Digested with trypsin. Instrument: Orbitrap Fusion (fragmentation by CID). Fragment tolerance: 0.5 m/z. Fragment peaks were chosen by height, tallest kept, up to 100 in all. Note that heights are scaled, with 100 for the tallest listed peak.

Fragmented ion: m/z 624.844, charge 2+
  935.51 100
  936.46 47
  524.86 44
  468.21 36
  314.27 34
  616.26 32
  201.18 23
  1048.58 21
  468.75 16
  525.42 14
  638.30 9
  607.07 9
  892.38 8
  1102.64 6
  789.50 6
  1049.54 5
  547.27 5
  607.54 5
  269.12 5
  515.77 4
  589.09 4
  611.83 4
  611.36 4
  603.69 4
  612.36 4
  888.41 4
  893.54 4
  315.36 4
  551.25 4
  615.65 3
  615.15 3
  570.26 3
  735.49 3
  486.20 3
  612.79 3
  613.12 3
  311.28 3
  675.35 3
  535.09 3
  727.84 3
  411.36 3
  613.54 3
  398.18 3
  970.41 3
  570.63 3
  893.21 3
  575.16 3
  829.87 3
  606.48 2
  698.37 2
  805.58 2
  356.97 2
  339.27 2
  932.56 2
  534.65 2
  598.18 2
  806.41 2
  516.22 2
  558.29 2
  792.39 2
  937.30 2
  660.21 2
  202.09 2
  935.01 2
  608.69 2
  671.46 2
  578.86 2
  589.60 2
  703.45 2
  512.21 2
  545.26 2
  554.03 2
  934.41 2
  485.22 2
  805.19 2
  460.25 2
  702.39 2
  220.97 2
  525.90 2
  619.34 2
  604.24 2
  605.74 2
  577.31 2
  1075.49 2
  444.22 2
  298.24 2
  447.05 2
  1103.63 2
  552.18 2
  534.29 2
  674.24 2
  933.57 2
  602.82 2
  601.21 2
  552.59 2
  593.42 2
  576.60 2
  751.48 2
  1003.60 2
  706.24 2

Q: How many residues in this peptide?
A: A total of 12 residues.

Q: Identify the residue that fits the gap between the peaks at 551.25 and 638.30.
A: That is a gap of 87.05, so it matches serine (S) (residue mass 87.03).

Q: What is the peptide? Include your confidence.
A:
- TVLPSLSSM(ox)AVK [0.99]

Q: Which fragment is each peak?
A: 201.18 -> b_2, 314.27 -> b_3, 411.36 -> b_4, 468.21 -> y_9²⁺, 524.86 -> y_10²⁺, 551.25 -> y_5, 611.36 -> b_6, 616.26 -> precursor-H2O²⁺, 638.30 -> y_6, 698.37 -> b_7, 932.56 -> b_9, 933.57 -> b_9+i, 935.51 -> y_9, 936.46 -> y_9+i, 1003.60 -> b_10, 1048.58 -> y_10, 1049.54 -> y_10+i, 1102.64 -> b_11, 1103.63 -> b_11+i

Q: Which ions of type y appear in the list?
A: y5, y6, y9 and y10.

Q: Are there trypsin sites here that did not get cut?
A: None.

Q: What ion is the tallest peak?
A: Ion y_9 is the peak at m/z 935.51: the last 9 residues (PSLSSMAVK), charge 1+.

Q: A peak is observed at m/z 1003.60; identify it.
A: m/z 1003.60 represents b_10, namely the first 10 residues (TVLPSLSSMA), charge 1+.